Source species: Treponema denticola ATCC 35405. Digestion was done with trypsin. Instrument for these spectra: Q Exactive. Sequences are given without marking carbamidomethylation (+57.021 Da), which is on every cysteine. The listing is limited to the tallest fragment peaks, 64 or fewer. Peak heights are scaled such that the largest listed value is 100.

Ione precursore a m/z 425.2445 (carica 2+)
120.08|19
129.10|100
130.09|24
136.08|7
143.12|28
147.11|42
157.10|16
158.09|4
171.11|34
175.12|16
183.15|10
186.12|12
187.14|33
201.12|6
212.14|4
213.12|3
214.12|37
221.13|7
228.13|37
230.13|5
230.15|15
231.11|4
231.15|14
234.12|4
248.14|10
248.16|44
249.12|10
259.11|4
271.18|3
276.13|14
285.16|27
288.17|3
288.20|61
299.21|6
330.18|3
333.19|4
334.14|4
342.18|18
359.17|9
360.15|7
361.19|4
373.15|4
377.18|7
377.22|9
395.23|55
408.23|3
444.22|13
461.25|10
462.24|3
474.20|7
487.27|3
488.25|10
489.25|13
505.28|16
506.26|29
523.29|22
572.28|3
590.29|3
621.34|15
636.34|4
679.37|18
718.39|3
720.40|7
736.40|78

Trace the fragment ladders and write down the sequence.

The 2+ precursor ion, m/z 425.2445, has neutral mass 848.474 Da.

y ladder, starting at 19.018 for water plus a proton, read from the C-terminus:
y1 147.11: +128.09 = K
y2 248.16: +101.05 = T
y3 395.23: +147.07 = F
y4 523.29: +128.06 = Q
y6 679.37: +156.08 = a gap that may be G + V (this step gives no order)
y7 736.40: +57.03 = G
Delta (MH+ - last y): 113.08 = L/I

b ladder as read from the N-terminus, with a proton (1.007) as the base:
b2 171.11: +170.10 = a gap that may be A + V, or G + L/I (this step gives no order)
b3 228.13: +57.02 = G

Joining the ladders at b 228.13 and y 523.29: 99.07 = V

The peptide that matches is LGGVQFTK, with a calculated mass of 848.476 Da. Telling L from I takes more than these masses.

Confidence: 0.99
Ions assigned: y1-H2O (129.10), y7 (736.40), y3 (395.23), y2 (248.16), y1 (147.11), int GGV (214.12), b3 (228.13), b2 (171.11), y4-NH3 (506.26), a2 (143.12), int GVQ (285.16), y1-NH3 (130.09), y4 (523.29), imm(F) (120.08), y6 (679.37), int GGVQ (342.18), y4-H2O (505.28), int GV (157.10), y2-H2O (230.15), int QF (276.13), int QF-CO (248.14), int FT (249.12), int QFT-H2O (359.17), y3-H2O (377.22), int QFT (377.18), int FT-CO (221.13), int FT-H2O (231.11), y7-H2O (718.39)